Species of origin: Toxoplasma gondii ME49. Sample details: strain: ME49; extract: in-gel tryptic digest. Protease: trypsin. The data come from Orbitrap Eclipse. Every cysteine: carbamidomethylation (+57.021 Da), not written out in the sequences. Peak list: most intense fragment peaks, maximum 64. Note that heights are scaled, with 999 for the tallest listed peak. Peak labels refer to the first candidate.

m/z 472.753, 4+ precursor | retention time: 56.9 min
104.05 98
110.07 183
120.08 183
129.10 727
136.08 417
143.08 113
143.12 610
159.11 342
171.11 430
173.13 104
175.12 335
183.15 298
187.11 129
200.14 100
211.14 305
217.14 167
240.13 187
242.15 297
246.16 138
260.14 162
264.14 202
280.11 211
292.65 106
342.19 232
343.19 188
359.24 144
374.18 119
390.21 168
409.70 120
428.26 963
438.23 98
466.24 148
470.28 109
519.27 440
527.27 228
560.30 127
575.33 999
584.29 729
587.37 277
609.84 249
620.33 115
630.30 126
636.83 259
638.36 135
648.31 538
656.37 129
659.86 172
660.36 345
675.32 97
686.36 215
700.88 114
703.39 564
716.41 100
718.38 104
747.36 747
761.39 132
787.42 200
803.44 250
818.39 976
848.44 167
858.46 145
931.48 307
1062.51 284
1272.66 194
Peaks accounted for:
175.12: y1 +R
390.21: y3 +QS
527.27: y4 +H
264.14: y4^2
584.29: y5 +G
292.65: y5^2
747.36: y6 +Y
374.18: y6^2
818.39: y7 +A
409.70: y7^2
931.48: y8 +I
466.24: y8^2
1062.51: y9 +M
1272.66: y11 +PL
636.83: y11^2
700.88: y12^2 +K
171.11: b2 +VA
240.13: b3-H2O
848.44: b16-H2O^2
143.12: a2
159.11: SV-CO internal
183.15: PL-CO internal
187.11: SV internal
211.14: PL internal
260.14: MK internal
342.19: PLM internal
104.05: imm. M
110.07: imm. H
136.08: imm. Y
Hits:
* VASVMKPLMIAYGHQSR: near certain, 99%
Share of listed intensity explained: 49%
Cleavages seen: 11 of 16
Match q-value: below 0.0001
Protein: Uncharacterized protein (TGME49_312420, S8EY22)
Location: 382-398
Organism: Toxoplasma gondii
Observed mass: 1886.983 Da